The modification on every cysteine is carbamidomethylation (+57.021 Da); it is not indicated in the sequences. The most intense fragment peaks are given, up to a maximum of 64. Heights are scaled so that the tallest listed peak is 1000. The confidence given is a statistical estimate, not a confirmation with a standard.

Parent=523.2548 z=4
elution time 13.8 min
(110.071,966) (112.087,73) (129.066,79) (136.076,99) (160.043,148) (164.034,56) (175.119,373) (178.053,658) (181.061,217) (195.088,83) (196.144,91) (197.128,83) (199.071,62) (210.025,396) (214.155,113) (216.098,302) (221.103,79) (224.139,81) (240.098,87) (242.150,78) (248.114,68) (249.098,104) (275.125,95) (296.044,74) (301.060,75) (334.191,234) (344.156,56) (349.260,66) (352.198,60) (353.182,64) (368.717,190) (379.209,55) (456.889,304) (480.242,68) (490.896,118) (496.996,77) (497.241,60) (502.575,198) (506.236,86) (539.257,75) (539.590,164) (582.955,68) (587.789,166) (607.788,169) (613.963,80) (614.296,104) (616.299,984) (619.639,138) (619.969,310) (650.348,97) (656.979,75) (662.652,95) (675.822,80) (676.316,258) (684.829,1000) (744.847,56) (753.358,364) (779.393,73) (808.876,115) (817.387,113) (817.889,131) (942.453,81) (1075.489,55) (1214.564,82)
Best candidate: SQQLQHHGSQYEAQHRR (confident, 99%)
PTMs: none
Formula: C86H132N34O28
Theoretical neutral mass: 2088.9950 Da
Intensity explained: 63%
Organism: Mus musculus
Order not shown by the fragments: S1-Q2, S9-Q10, Y11-E12, A13-R16
Fragment matches: 110.071: H immonium; 112.087: R-NH3 immonium; 136.076: Y immonium; 175.119: y1; 195.088: int HG; 199.071: b2-NH3; 214.155: int QL-CO; 216.098: b2; 242.150: int QL; 275.125: int HH; 334.191: y5²⁺; 344.156: b3; 379.209: int LQH; 456.889: y11³⁺; 480.242: y7²⁺; 502.575: y12³⁺; 582.955: y14³⁺; 587.789: y9²⁺; 607.788: y10-NH3²⁺; 616.299: y10²⁺; 650.348: y5-NH3; 675.822: y11-H2O²⁺; 676.316: y11-NH3²⁺; 684.829: y11²⁺; 744.847: y12-NH3²⁺; 753.358: y12²⁺; 779.393: y6-NH3; 808.876: y13-NH3²⁺; 817.387: y13²⁺; 817.889: y13²⁺ M+1; 942.453: y7-NH3; 1214.564: y10-NH3

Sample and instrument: Species listed for the study: Acyrthosiphon pisum and Mus musculus. Experimental condition: material: tissue membrane protein fraction (pooled TMT mix of six tissues); tmt channels: kidney, heart, brain, liver, brown adipose tissue, white adipose tissue (2 replicates each), tissue mixture; extract: SDC-ACE enriched de-palmitoylated peptides; method: TMTpro labelling, high pH RP fractionation, Orbitrap Exploris 480, HCD; fraction: high pH fraction 01. The proteins were cleaved with trypsin. Fragmentation mode: HCD.